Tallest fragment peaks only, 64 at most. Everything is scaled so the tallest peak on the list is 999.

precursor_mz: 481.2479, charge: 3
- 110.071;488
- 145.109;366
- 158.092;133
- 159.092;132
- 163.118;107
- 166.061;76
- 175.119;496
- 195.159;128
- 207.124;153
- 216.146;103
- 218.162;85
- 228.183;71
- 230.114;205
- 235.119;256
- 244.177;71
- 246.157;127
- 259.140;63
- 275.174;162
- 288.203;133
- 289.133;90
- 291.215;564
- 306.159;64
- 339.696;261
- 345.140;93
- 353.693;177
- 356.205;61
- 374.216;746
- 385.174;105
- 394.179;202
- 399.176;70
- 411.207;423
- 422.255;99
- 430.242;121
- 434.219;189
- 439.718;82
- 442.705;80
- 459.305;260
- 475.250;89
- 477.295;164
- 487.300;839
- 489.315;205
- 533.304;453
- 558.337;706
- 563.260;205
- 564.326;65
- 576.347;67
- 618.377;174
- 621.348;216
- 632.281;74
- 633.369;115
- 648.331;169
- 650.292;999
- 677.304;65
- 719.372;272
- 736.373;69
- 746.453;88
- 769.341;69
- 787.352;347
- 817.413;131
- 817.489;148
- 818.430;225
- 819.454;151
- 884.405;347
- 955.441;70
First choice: [iTRAQ4plex]-TQLAPHSEQMR (prob. 0.99)
Formula: C57[13C]3H100N19[15N]O19S
Precursor error: -3.2 ppm
Matched intensity: 57%
Cleavages seen: 10 of 10
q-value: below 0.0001
From protein: Apolipoprotein A-I (Apoa1, Q00623)
Measured neutral mass: 1440.722 Da
Peaks accounted for:
  110.071 H immonium
  145.109 whole tag
  158.092 y1-NH3
  175.119 y1
  207.124 internal PH-CO
  218.162 a1
  235.119 internal PH
  246.157 b1
  289.133 y2-NH3
  306.159 y2
  345.140 internal SEQ
  356.205 b2-H2O
  374.216 b2
  385.174 y6-H2O²⁺
  394.179 y6²⁺
  434.219 y3
  442.705 y7²⁺
  459.305 a3
  475.250 parent-H2O³⁺
  487.300 b3
  558.337 b4
  563.260 y4
  632.281 y5-H2O
  650.292 y5
  769.341 y6-H2O
  787.352 y6
  884.405 y7
  955.441 y8

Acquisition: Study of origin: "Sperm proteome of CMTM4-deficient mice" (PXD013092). The sample is from Mus musculus. Protein cleavage by trypsin. MS used: Q Exactive.